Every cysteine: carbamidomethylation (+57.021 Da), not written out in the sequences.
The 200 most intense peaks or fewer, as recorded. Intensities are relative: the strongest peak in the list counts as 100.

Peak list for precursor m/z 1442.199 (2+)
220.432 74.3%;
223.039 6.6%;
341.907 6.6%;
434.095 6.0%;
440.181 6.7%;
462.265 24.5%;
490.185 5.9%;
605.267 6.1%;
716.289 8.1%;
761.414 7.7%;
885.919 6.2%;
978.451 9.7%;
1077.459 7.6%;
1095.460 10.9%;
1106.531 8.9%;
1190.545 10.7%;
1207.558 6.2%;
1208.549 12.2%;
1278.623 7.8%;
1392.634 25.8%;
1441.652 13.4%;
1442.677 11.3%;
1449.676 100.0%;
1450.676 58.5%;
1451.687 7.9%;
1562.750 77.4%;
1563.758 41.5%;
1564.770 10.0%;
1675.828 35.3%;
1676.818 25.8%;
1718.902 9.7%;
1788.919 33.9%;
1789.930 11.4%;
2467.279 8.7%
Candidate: SLMSGEEFDVLIIGGGATGAGCALDSVTR (0.90)
PTMs: only the fixed ones; Calculated monoisotopic mass: 2882.3790 Da; Bond coverage: 12 of 28; Source protein: Glycerol-3-phosphate dehydrogenase (Gpo1, Q7K569); Protein positions: 57-85; Taxon: Drosophila melanogaster; Order not shown by the fragments: S1-E6, E7-V10, G19-A20, G21-C22, A23-D25, S26-R29
Peak annotations: {"1449.676": "y16", "1562.750": "y17", "1450.676": "y16 13C", "1563.758": "y17 13C", "1675.828": "y18", "1788.919": "y19", "1392.634": "y15", "1676.818": "y18 13C", "462.265": "y4", "1208.549": "b11", "1789.930": "y19 13C", "1095.460": "b10", "1190.545": "b11-H2O", "1564.770": "y17 13C2", "978.451": "y9", "1106.531": "y11", "716.289": "b7-H2O", "1451.687": "y16 13C2", "1278.623": "y13", "761.414": "y7", "1077.459": "b10-H2O", "1207.558": "y12", "605.267": "b6"}

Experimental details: Sample from Drosophila melanogaster. Experimental condition: material: flight muscle. Protein digestion was performed with trypsin. These are HCD spectra acquired on Q Exactive HF.